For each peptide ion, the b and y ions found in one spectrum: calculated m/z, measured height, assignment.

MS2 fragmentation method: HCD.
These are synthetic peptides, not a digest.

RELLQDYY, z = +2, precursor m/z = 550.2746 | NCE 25
182.081 63 y1
256.663 1 b4^2+
320.692 7 b5^2+
345.145 13 y2
378.206 10 b6^2+
399.235 6 b3
459.738 3 b7^2+
460.171 2 y3
512.319 22 b4
640.378 24 b5
755.405 100 b6
918.468 65 b7

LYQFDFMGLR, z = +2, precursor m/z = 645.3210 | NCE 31
175.119 13 y1
277.155 23 b2
288.203 3 y2
345.224 26 y3
405.213 15 b3
476.265 21 y4
507.247 4 y8^2+
552.282 2 b4
588.779 2 y9^2+
623.333 37 y5
667.309 1 b5
738.360 47 y6
885.429 100 y7
1013.487 87 y8
1176.551 13 y9

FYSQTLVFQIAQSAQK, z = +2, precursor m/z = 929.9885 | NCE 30
147.113 4 y1
275.171 3 y2
311.139 24 b2
346.208 11 y3
398.171 9 b3
433.241 29 y4
561.299 17 y5
627.277 9 b5
632.336 48 y6
740.361 3 b6
745.420 33 y7
839.430 5 b7
856.454 10 y15^2+
873.479 27 y8
1020.547 100 y9
1119.616 66 y10
1232.700 34 y11
1333.747 23 y12
1548.838 13 y14

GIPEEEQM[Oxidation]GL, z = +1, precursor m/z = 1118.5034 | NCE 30
189.123 4 y2
336.159 18 y3
464.217 15 y4
526.251 2 b5
593.260 4 y5
655.293 4 b6
722.303 5 y6
783.352 5 b7
930.387 18 b8
948.398 100 y8
987.409 3 b9

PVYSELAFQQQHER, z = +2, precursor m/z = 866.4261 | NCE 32
175.119 26 y1
197.128 65 b2
304.162 8 y2
360.192 25 b3
441.220 13 y3
447.224 11 b4
569.279 9 y4
576.266 15 b5
689.350 14 b6
768.365 25 y12^2+
825.396 53 y6
972.465 86 y7
1043.502 100 y8
1156.586 57 y9
1285.628 11 y10
1372.660 33 y11
1535.724 14 y12

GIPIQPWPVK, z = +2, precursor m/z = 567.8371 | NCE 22
147.113 1 y1
171.113 2 b2
482.784 100 y8^2+
626.366 4 y5
754.425 3 y6
867.509 1 y7
964.561 7 y8

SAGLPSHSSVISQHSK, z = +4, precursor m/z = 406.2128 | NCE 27
147.113 6 y1
159.076 34 b2
216.098 15 b3
234.145 8 y2
293.651 7 y5^2+
329.182 2 b4
350.193 10 y6^2+
370.528 2 y10^3+
371.204 14 y3
399.539 2 y11^3+
431.890 49 y12^3+
469.584 3 y13^3+
486.759 2 y9^2+
499.262 4 y4
555.289 25 y10^2+
586.294 51 y5
598.805 17 y11^2+
647.331 100 y12^2+
699.378 23 y6
703.873 2 y13^2+
732.384 2 y14^2+
798.447 5 y7
885.479 8 y8
923.458 3 b10
972.511 13 y9

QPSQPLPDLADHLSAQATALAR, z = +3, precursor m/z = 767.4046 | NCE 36
175.119 22 y1
226.119 4 b2
313.151 22 b3
359.240 3 y3
441.209 3 b4
531.325 4 y5
569.820 12 y11^2+
602.362 12 y6
627.333 8 y12^2+
662.852 3 y13^2+
719.394 3 y14^2+
730.421 16 y7
776.908 5 y15^2+
801.458 24 y8
825.434 51 y16^2+
881.976 3 y17^2+
888.490 100 y9
930.502 10 y18^2+
1001.574 41 y10
1138.633 24 y11
1253.660 17 y12
1324.697 5 y13